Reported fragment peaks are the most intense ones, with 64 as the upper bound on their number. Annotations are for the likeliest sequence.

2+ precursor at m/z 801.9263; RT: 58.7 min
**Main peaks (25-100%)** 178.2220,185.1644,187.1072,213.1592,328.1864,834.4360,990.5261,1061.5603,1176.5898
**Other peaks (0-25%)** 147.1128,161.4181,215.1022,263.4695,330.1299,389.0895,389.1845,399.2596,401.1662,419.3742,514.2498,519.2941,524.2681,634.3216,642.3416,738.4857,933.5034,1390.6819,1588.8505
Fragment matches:
147.1128,y1
519.2941,y4
634.3216,y5
834.4360,y7
933.5034,y8
990.5261,y9
1061.5603,y10
1176.5898,y11
1390.6819,y13
213.1592,b2
328.1864,b3
524.2681,b5-H2O
185.1644,a2
187.1072,int. VS
215.1022,int. VD
330.1299,int. DVD
401.1662,int. DVDA
Match: LVDVDAGVSLDQLMK
Conf.: near certain
PTMs: none
Mass error: +2.9 ppm
Explained intensity: 79%
Backbone bonds with an ion: 10 of 14
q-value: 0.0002
Order not fixed by the main ion series: L1-V2, S9-L10, Q12-M14

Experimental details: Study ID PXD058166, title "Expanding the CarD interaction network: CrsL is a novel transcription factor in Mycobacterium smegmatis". The sample comes from Mycolicibacterium smegmatis. Experimental condition: material: cells; genotype: CarD-FLAG; treatment: anhydrotetracycline induction; dose: 1 ng/mL anhydrotetracycline; time: exponential phase (6 h); medium: Middlebrook 7H9 with 0.2% glycerol and 0.05% Tween 80; extract: anti-FLAG immunoprecipitation eluate. Protein digestion was performed with trypsin. The peptide ions were fragmented by HCD; the mass spectrometer was Orbitrap Fusion Lumos.